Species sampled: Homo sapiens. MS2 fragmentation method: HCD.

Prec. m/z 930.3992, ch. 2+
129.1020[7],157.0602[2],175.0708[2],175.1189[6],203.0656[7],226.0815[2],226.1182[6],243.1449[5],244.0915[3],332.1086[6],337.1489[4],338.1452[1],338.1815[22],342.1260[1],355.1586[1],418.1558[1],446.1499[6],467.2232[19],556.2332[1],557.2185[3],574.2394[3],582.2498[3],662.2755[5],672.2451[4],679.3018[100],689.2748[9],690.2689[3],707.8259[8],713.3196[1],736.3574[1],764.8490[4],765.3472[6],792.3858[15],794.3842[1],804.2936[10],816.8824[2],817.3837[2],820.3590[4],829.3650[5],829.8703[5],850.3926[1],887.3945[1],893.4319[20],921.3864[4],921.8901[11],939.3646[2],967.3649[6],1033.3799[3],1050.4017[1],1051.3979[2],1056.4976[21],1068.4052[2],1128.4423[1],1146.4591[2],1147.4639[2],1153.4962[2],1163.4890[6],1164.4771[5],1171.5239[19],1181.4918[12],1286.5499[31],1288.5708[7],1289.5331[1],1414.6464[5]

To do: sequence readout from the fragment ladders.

The neutral mass of the precursor (m/z 930.3992, 2+) is 1858.784 Da.

y ladder from the C-terminus, baseline water + proton = 19.018:
y1 175.1189: +156.1011 = R
y2 338.1815: +163.0626 = Y
y3 467.2232: +129.0417 = E
y4 582.2498: +115.0266 = D
y5 679.3018: +97.0520 = P
y6 792.3858: +113.0840 = L/I
y7 893.4319: +101.0461 = T
y8 1056.4976: +163.0657 = Y
y9 1171.5239: +115.0263 = D
y10 1286.5499: +115.0260 = D
y11 1414.6464: +128.0965 = K
What is left from the last y ion to MH+: 445.14 = a gap that this step does not resolve

Here is the b series, read from the N-terminus and starting from a proton (1.007):
b2 203.0656: +202.0583 = tentatively A + M, or D + S, order unknown
b3 332.1086: +129.0430 = E
b4 446.1499: +114.0413 = N
b5 574.2394: +128.0895 = K
b6 689.2748: +115.0354 = D
b7 804.2936: +115.0188 = D
b8 967.3649: +163.0713 = Y
b9 1068.4052: +101.0403 = T
b10 1181.4918: +113.0866 = L/I

These steps get as far as (202.0583 Da)ENKDDYTLPDEYR, leaving the gaps open. L = Leu or Ile.

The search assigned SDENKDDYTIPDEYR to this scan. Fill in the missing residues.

SD accounts for the 202.0583 gap (calc. 202.059).
Calculated mass 1858.786 Da; observed 1858.784 Da.

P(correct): 0.99
What each peak is: 175.0708 a2+, 175.1189 y1+, 203.0656 b2+, 226.0815 int. EN-H2O, 243.1449 int. NK, 244.0915 int. EN, 332.1086 b3+, 338.1815 y2+, 342.1260 int. PDE, 418.1558 a4+, 446.1499 b4+, 467.2232 y3+, 556.2332 b5-H2O+, 557.2185 b5-NH3+, 574.2394 b5+, 582.2498 y4+, 662.2755 y5-NH3+, 672.2451 b6-NH3+, 679.3018 y5+, 689.2748 b6+, 707.8259 y11++, 764.8490 y12++, 765.3472 y12++ isotope, 792.3858 y6+, 804.2936 b7+, 820.3590 y13-H2O++, 829.3650 y13++, 829.8703 y13++ isotope, 893.4319 y7+, 921.3864 precursor-H2O++, 921.8901 precursor-NH3++, 939.3646 a8+, 967.3649 b8+, 1050.4017 b9-H2O+, 1051.3979 b9-H2O+ isotope, 1056.4976 y8+, 1068.4052 b9+, 1153.4962 a10+, 1163.4890 b10-H2O+, 1171.5239 y9+, 1181.4918 b10+, 1286.5499 y10+, 1414.6464 y11+